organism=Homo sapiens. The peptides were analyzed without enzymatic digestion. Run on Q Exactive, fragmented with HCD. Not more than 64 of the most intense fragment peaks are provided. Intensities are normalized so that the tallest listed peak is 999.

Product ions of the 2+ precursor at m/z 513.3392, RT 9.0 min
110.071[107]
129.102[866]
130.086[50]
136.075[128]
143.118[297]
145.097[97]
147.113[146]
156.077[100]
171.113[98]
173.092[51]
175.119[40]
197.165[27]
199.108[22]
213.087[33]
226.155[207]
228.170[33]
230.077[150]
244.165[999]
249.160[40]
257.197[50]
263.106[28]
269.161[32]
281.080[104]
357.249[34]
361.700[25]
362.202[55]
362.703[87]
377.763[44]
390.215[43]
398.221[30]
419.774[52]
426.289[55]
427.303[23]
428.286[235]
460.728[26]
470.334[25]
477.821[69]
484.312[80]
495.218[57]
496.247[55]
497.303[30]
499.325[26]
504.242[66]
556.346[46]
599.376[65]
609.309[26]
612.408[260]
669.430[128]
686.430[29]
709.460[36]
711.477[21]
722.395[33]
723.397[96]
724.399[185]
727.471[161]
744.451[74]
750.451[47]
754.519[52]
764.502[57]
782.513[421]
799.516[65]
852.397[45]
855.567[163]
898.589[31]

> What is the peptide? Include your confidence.
AVKKELIPK
Match probability: 0.99

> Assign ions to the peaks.
129.102 is y1-H2O, 130.086 is y1-NH3, 143.118 is a2, 147.113 is y1, 171.113 is b2, 226.155 is y2-H2O, 228.170 is int(VK), 244.165 is y2, 257.197 is int(KK), 357.249 is y3, 419.774 is y7-NH3++, 427.303 is b4, 428.286 is y7++, 470.334 is y4, 477.821 is y8++, 484.312 is int(KELI), 499.325 is int(KKEL), 556.346 is b5, 599.376 is y5, 669.430 is b6, 709.460 is y6-H2O, 727.471 is y6, 754.519 is a7, 764.502 is b7-H2O, 782.513 is b7, 855.567 is y7

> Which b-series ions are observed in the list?
b2, b4, b5, b6 and b7.

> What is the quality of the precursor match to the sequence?
The calculated value is m/z 513.3395, and the resulting error is -0.6 ppm.

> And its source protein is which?
Something about silencing protein 10 (UTP3, Q9NQZ2), residues 332 to 340.

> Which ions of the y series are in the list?
y1, y2, y3, y4, y5, y6, y7 and y8.